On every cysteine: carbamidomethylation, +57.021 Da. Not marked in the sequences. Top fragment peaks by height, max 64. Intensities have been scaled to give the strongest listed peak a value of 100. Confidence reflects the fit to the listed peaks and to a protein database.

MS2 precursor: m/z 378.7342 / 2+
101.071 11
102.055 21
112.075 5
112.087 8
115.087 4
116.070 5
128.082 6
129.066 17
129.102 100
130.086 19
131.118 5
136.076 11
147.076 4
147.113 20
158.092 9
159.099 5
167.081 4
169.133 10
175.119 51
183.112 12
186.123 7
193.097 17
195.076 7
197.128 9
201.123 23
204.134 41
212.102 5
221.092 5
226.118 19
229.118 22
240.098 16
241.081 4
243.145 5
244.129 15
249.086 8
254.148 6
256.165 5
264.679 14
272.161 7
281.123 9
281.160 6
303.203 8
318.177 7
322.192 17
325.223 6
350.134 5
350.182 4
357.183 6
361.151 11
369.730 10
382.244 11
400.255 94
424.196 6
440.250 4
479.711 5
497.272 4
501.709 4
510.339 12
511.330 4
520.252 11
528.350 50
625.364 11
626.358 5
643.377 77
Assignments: 147.113 [y(1)] | 204.134 [y(2)] | 303.203 [y(3)] | 400.255 [y(4)] | 528.350 [y(5)] | 264.679 [y(5)++] | 643.377 [y(6)] | 322.192 [y(6)++] | 229.118 [b(2)] | 129.102 [y(1)-H2O] | 130.086 [y(1)-NH3] | 186.123 [y(2)-H2O] | 382.244 [y(4)-H2O] | 256.165 [y(5)-NH3++] | 625.364 [y(6)-H2O] | 201.123 [a(2)] | 369.730 [precursor-H2O++] | 169.133 [int. PV-CO] | 197.128 [int. PV] | 244.129 [int. DK] | 254.148 [int. PVG] | 325.223 [int. KPV] | 440.250 [int. DKPV]
Plausible peptides:
1) LDKPVGK (very high)
Elemental formula: C34H61N9O10; Bonds covered: 6 of 6; Measured neutral mass: 755.454 Da

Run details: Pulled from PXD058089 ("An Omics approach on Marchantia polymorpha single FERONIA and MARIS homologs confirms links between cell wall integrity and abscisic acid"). Sampled organism(s): Marchantia polymorpha. Recorded for this sample: run type: fraction series; material: thallus with rhizoids; pooled conditions: Tak-1, Tak-2, Mpfer-1, Mpmri-1; extract: strong cation exchange fractionation; fraction: SCX fraction 7. The digest was prepared with trypsin. The instrument was Q Exactive Plus, and the fragmentation method was HCD.